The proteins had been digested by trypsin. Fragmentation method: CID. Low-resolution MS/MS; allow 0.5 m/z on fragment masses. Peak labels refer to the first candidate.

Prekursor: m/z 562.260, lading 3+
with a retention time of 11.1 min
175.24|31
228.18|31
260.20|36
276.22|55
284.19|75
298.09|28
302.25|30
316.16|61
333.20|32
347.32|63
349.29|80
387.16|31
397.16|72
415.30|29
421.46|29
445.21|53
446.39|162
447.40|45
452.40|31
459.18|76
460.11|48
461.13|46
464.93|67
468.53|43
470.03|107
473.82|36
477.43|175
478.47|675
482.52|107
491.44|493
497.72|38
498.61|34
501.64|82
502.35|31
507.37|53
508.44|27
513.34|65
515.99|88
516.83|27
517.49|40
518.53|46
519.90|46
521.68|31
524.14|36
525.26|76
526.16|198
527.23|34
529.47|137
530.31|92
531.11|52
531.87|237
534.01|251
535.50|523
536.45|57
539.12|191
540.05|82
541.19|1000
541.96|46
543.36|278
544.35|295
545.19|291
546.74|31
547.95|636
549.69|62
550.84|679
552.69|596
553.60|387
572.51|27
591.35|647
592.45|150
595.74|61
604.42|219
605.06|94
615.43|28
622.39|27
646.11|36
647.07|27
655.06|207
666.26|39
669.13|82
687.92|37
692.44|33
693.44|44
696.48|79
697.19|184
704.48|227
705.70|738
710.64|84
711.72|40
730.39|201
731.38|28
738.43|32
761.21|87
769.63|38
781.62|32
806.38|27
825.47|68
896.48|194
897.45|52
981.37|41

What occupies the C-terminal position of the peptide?
R = arginine.

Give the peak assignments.
705.70  y12++
478.47  y8++
591.35  y5
547.95  b9++
491.44  b8++
704.48  y6
604.42  y10++ or b10++
655.06  y11++
730.39  b6
446.39  b11+++
592.45  y5 M+1
482.52  b8-H2O++
669.13  b11++
349.29  y3
276.22  b2
175.24  y1
421.46  y7++
731.38  b6 M+1
615.43  b5

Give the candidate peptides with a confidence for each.
M[Oxidation]QTTHDNHLIESSR
Probability: 0.99

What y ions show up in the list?
y1, y3, y5, y6, y7, y8, y11 and y12.